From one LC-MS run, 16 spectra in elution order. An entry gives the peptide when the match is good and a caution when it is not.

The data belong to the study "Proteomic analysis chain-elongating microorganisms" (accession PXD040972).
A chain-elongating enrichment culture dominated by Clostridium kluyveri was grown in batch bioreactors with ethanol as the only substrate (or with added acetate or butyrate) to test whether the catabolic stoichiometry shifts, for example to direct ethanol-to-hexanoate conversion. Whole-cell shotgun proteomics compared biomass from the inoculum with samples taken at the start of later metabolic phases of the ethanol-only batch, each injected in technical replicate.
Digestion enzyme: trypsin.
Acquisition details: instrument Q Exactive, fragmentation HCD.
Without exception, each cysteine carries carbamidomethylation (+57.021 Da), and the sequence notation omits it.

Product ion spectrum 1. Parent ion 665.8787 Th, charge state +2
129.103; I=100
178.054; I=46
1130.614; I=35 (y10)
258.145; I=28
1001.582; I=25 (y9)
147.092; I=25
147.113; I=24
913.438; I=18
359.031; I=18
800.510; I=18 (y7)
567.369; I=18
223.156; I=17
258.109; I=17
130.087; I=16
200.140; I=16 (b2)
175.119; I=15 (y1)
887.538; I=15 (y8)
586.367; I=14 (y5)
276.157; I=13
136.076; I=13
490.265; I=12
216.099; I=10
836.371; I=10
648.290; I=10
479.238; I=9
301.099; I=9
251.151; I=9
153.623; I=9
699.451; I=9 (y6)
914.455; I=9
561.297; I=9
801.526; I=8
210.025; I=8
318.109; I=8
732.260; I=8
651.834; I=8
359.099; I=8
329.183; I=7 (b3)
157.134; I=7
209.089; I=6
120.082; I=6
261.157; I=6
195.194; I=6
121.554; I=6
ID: AKENSTILQVAR at M+1 (99%)
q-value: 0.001

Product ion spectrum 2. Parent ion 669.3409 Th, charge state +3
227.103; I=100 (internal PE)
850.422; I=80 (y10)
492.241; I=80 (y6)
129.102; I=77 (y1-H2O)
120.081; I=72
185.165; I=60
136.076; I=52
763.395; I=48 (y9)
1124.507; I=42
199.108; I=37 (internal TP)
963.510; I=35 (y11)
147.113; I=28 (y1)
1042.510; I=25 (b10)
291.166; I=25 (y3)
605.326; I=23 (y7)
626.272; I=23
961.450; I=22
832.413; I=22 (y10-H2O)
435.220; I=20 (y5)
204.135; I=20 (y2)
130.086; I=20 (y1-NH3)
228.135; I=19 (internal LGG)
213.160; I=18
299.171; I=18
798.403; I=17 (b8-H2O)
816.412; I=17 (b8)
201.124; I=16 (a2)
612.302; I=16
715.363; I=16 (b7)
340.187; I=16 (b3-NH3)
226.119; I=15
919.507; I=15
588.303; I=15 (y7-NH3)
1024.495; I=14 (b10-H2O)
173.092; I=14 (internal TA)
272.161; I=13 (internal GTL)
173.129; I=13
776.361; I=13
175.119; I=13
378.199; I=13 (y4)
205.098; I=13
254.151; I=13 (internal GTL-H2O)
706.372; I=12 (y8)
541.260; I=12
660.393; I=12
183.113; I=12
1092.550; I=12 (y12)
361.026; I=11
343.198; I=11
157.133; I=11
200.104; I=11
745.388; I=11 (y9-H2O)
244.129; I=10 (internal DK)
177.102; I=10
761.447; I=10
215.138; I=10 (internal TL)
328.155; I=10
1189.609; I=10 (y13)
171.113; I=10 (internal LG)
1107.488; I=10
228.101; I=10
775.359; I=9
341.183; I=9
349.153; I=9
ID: IDKADTATPEISGTLGGSSGK at M+1 (99%)
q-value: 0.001

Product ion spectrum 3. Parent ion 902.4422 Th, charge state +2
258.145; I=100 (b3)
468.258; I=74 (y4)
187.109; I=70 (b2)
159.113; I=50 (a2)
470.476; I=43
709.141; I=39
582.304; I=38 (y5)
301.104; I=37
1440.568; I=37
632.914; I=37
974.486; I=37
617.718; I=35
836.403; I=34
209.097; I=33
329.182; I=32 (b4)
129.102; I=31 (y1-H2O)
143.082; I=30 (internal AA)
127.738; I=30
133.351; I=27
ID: SVAAASGDVAYDINPSHK at M+2 (90%)
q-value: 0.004

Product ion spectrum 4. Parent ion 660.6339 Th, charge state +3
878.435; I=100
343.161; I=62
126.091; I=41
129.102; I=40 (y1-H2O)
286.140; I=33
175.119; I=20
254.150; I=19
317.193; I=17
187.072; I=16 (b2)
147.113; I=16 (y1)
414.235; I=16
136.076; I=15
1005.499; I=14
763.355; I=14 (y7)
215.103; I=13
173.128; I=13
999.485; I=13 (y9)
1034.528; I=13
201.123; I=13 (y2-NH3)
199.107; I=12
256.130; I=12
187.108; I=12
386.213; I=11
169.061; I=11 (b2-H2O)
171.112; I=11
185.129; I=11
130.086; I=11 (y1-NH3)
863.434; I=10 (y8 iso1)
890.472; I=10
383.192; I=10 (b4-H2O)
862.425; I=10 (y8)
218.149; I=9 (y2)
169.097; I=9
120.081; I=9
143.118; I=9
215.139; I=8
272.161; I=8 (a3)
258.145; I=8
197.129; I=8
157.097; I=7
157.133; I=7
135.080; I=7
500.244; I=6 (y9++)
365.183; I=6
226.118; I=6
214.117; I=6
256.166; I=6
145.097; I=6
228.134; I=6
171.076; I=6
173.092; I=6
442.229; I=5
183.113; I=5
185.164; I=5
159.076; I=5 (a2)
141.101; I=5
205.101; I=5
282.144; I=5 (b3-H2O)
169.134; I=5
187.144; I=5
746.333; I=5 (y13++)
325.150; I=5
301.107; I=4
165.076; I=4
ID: EGITSTMEMHVTDNNTAK at M+1 (90%)
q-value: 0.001

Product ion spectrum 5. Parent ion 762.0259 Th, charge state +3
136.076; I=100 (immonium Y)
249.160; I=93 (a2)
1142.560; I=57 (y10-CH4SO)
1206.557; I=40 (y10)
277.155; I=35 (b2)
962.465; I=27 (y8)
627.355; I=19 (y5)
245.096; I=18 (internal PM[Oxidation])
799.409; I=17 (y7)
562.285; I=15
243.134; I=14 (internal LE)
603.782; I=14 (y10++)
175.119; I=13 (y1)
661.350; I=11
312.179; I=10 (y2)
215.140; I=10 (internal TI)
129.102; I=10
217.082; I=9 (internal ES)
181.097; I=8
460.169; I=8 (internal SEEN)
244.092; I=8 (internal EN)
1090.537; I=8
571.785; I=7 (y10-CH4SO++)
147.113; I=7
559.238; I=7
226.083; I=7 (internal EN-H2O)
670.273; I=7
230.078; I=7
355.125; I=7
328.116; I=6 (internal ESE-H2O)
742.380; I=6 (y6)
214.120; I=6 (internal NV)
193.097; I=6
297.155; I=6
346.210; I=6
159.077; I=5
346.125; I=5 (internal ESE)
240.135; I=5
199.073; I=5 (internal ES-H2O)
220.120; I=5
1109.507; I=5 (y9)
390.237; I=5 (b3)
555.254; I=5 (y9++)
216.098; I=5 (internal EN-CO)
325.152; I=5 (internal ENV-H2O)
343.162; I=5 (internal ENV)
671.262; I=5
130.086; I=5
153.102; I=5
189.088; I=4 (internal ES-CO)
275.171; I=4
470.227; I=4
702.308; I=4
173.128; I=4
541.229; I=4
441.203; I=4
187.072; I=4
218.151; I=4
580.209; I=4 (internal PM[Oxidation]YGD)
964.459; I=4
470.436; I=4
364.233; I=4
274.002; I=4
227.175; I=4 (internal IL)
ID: YILESEENVPM[Oxidation]YGDTTIHR at M+1 (98%)
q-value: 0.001

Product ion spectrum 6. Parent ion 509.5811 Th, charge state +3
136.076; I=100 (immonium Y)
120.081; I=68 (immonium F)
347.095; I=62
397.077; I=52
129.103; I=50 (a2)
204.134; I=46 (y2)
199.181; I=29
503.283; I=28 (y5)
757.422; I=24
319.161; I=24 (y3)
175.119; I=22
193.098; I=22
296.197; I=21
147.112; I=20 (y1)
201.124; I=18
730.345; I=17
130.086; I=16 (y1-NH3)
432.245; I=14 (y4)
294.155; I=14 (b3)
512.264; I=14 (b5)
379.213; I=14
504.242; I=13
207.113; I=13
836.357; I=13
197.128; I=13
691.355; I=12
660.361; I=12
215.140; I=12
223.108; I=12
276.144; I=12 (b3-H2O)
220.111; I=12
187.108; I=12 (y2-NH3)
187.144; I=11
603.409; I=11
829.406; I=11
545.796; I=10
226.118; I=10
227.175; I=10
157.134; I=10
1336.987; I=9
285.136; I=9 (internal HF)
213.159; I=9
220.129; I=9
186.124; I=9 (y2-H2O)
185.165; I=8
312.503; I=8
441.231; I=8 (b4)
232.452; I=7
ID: GVHFAFN[Deamidated]SYALDGK (90%)

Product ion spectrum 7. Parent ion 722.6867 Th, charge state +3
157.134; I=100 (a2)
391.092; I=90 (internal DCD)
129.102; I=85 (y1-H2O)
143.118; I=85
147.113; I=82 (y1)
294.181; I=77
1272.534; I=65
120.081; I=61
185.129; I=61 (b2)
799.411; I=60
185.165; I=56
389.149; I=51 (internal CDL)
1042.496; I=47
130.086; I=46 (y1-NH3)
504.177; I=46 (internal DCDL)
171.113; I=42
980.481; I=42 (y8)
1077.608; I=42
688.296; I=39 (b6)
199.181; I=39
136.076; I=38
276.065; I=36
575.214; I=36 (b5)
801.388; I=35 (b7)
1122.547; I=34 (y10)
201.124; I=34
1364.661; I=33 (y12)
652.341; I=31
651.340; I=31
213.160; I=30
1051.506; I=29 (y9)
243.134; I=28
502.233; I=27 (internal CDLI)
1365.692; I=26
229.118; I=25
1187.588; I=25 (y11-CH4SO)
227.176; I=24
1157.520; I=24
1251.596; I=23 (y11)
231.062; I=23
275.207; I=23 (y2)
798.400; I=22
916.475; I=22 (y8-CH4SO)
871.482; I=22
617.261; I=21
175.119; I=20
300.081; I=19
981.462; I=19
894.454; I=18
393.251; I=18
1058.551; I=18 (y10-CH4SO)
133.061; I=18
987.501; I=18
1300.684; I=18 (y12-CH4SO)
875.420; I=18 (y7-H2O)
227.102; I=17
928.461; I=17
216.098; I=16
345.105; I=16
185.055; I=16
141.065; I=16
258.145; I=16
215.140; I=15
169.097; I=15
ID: LADCDLIIEAASEDM[Oxidation]NIKK at M+1 (99%)
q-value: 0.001

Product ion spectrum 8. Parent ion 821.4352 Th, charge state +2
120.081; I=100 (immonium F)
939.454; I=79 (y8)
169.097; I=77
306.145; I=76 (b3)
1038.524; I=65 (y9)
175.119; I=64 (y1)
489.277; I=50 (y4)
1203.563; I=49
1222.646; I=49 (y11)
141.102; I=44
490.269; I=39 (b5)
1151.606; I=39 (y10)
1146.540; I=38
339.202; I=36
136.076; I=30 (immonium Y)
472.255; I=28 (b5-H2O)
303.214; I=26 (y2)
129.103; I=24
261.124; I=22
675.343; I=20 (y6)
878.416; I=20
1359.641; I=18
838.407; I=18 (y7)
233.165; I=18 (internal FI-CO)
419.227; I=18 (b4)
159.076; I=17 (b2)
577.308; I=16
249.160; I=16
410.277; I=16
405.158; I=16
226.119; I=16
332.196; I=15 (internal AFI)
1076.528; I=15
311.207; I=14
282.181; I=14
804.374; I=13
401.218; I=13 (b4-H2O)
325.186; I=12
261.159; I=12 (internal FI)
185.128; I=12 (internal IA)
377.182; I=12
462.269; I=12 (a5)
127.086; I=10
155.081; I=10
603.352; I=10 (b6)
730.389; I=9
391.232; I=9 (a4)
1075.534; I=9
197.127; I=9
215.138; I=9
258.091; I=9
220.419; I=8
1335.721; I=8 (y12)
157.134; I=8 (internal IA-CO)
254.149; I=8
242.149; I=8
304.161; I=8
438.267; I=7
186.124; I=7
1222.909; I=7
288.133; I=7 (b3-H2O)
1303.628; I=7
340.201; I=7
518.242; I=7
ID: SAFIALVTYADGEKR at M+1 (99%)
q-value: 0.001

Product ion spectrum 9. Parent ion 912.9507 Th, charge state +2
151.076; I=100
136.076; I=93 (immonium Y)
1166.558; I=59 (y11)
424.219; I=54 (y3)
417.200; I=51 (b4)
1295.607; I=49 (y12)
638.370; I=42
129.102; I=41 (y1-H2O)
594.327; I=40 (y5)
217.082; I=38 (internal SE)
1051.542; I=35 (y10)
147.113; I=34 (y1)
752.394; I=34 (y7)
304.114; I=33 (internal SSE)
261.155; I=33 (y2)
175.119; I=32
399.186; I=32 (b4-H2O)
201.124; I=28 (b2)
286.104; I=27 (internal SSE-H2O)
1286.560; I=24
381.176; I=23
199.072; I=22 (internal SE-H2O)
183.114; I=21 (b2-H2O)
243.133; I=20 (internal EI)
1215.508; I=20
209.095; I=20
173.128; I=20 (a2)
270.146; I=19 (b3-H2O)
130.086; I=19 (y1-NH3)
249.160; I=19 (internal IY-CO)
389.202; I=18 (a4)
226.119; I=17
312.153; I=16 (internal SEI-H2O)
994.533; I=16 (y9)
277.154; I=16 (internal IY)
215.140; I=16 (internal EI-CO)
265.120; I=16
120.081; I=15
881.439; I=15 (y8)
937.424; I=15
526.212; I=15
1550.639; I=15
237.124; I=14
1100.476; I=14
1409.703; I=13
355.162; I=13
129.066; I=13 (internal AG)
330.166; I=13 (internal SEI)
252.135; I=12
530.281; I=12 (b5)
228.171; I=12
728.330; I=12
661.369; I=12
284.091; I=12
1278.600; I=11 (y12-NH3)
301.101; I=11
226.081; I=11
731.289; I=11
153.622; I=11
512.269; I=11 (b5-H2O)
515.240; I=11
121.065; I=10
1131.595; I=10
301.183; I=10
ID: ISSEIEN[Deamidated]GLESAGIYNK (90%)

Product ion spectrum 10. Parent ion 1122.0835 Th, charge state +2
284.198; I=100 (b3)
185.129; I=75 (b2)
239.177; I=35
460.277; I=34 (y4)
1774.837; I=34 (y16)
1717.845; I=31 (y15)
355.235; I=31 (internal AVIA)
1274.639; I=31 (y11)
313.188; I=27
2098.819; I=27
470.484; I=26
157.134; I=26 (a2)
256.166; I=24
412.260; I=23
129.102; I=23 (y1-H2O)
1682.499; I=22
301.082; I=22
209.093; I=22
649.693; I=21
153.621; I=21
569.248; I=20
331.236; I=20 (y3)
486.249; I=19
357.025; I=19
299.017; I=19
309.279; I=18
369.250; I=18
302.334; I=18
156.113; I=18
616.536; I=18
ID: LAVIAGPCSVESEEQIVEIAK at M+1 (90%)
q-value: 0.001

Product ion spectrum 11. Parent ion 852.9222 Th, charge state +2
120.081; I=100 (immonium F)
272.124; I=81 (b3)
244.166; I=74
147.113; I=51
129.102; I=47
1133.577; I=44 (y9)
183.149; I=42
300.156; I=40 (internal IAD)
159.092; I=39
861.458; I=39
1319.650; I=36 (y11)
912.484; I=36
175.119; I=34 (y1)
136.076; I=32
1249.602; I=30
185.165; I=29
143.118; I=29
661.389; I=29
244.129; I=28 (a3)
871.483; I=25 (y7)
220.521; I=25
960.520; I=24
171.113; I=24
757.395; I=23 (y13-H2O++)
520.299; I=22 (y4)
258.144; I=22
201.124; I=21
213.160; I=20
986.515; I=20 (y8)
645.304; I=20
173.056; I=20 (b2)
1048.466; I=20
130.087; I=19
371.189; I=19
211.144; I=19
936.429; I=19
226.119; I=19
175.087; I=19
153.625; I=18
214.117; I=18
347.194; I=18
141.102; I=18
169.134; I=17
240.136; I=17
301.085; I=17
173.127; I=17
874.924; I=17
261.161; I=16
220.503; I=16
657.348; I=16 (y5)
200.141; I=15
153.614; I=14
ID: DGVIADFDITHTMLR at M+1 (99%)
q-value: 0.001

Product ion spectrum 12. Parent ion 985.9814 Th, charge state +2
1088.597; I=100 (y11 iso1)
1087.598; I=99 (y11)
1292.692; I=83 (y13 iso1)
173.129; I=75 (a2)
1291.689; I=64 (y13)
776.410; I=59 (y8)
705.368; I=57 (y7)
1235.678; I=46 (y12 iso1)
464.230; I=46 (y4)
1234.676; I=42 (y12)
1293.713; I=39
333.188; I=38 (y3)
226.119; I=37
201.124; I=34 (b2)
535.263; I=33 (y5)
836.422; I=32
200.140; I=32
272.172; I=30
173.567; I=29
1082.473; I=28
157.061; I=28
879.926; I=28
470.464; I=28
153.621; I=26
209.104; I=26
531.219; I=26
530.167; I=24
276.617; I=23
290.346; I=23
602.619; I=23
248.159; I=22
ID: SIDTNM[Oxidation]GFTPLAGLAMGTR at M+2 (98%)
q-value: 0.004

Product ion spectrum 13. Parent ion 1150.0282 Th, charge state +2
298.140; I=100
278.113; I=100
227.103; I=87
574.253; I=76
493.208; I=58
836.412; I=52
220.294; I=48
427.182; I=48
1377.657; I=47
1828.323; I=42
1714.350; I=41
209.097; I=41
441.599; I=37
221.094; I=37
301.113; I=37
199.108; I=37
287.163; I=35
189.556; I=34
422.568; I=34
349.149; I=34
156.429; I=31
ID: unassigned

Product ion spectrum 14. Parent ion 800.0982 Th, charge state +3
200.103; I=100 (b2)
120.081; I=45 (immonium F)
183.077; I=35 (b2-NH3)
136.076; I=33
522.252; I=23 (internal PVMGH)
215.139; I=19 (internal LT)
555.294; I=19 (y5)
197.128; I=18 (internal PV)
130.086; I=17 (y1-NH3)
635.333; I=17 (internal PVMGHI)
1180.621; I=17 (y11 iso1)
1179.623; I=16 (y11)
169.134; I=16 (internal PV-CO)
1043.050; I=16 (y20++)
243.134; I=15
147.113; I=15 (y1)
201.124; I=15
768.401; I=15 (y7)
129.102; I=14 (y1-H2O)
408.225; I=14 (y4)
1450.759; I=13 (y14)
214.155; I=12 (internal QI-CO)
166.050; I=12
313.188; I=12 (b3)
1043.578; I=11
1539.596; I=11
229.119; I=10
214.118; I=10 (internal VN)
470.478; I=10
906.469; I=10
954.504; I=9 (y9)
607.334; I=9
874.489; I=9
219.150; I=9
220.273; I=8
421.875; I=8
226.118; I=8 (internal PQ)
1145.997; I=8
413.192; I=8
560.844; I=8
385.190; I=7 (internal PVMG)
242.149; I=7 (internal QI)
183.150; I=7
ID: AQIPVMGHIGLTPQSVNVFGGFK at M+1 (90%)
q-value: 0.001

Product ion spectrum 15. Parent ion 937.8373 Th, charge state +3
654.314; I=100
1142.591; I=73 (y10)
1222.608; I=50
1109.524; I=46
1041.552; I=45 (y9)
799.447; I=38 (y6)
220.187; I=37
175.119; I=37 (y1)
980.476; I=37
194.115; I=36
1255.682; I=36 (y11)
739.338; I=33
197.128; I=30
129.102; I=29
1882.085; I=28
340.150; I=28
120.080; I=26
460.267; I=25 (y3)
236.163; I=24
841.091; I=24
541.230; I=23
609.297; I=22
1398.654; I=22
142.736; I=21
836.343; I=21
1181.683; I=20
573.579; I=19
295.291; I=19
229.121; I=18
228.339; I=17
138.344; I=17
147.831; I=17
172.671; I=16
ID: IADSSLAAAVSNAGGVGIITGNAPLEWVR at M+2 (60%); or another sequence or form (40%)

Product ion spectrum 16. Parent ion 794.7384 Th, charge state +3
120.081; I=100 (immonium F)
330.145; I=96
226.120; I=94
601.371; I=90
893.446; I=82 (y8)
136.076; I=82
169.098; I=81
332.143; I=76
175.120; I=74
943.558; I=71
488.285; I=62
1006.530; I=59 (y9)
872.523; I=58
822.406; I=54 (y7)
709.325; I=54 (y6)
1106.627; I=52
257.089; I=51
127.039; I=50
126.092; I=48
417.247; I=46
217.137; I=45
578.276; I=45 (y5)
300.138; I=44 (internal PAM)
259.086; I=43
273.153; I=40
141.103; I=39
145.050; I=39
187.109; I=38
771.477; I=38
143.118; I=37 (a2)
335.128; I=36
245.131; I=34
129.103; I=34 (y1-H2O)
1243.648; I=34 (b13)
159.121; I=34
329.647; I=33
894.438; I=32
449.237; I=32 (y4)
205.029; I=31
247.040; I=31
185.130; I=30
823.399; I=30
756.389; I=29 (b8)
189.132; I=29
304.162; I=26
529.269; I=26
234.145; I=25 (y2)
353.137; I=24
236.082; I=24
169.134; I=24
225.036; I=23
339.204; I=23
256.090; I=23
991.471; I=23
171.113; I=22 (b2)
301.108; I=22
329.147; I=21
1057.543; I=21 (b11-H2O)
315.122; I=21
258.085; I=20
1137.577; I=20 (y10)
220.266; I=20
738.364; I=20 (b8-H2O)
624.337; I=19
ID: LGSGNLDVFATPAMIALMENTSK at M+2 (90%)
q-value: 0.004